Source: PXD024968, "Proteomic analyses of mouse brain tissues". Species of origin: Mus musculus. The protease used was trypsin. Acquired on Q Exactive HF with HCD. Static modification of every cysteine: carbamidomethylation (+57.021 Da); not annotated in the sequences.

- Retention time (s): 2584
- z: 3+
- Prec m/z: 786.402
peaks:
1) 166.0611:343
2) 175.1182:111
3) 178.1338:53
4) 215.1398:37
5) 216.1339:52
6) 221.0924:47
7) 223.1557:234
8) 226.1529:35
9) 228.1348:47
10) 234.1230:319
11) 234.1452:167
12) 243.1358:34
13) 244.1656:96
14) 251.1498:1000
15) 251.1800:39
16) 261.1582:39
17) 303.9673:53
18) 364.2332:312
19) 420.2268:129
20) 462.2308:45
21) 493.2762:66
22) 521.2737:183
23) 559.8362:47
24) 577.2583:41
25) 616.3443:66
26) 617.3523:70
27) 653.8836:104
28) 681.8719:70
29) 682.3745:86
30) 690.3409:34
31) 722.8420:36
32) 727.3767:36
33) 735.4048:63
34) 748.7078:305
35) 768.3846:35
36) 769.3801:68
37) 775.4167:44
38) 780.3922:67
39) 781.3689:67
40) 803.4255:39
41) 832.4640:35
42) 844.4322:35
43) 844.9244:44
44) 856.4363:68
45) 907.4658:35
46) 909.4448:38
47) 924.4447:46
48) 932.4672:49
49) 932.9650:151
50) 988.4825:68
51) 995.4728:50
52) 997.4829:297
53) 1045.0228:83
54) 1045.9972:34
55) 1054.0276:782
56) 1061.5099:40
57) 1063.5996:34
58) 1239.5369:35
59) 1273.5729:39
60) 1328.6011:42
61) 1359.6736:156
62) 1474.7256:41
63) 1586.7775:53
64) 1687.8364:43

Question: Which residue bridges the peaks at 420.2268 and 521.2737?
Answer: The observed gap, 101.0469, agrees with the residue mass of threonine (T), 101.0477.

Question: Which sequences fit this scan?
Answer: IHLECQVDEDRKVTITWSK - almost certain

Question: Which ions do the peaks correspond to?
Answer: 215.1398 is int. TI | 216.1339 is y2-H2O+ | 223.1557 is a2+ | 228.1348 is int. QV | 234.1452 is y2+ | 243.1358 is int. LE | 251.1498 is b2+ | 364.2332 is b3+ | 420.2268 is y3+ | 493.2762 is b4+ | 521.2737 is y4+ | 559.8362 is y9++ | 616.3443 is y5-H2O+ | 617.3523 is y10++ | 681.8719 is y11++ | 682.3745 is y11++ isotope | 735.4048 is y6+ | 748.7078 is y18+++ | 780.3922 is precursor-H2O+++ | 781.3689 is b6+ | 844.4322 is y14-NH3++ | 924.4447 is y15-NH3++ | 932.9650 is y15++ | 988.4825 is y16-H2O++ | 995.4728 is b8+ | 997.4829 is y16++ | 1045.0228 is y17-H2O++ | 1054.0276 is y17++ | 1239.5369 is b10+